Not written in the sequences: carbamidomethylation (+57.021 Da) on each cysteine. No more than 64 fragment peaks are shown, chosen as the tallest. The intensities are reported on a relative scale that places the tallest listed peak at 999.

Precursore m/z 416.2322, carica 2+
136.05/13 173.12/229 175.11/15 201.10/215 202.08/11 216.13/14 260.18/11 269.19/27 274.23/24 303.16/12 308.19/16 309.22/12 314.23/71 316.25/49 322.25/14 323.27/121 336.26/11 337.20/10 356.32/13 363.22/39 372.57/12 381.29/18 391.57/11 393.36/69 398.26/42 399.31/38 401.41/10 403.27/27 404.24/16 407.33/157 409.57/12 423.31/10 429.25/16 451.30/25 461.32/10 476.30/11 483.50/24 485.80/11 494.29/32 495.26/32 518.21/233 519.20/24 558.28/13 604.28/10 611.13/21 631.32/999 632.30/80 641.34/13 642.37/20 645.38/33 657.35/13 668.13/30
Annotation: {"a_2+": 173.12, "b_2+": 201.10, "y_2+": 274.23, "b_3+": 314.23, "y_5++": 316.25, "y_3+": 403.27, "precursor-H2O++": 407.33, "y_4+": 518.21, "y_4+ 13C": 519.20, "y_5+": 631.32, "y_5+ 13C": 632.30}
Best candidate: SLLDEVR (probable, 85%); alternatively SIIDEVR (outside chance, 15%)
PTMs: none; Elemental formula: C35H62N10O13; Calculated monoisotopic mass: 830.4498 Da; Measured neutral mass: 830.450 Da; Order not fixed by the main ion series: S1-L2, V6-R7

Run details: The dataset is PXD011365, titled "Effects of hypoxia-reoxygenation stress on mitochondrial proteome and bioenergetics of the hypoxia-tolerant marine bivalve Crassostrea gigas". The biological source of the sample is Magallana gigas. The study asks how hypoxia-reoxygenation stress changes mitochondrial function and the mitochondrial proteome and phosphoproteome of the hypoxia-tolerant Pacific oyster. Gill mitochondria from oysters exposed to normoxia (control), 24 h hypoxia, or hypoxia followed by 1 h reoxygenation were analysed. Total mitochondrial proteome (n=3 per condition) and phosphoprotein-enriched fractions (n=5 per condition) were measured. Conditions of this sample: material: gill mitochondria; extract: phosphoprotein-enriched mitochondrial proteins. Proteolysis: trypsin. Precursors were fragmented using CID. Fragment masses are of low resolution, good to about 0.5 m/z.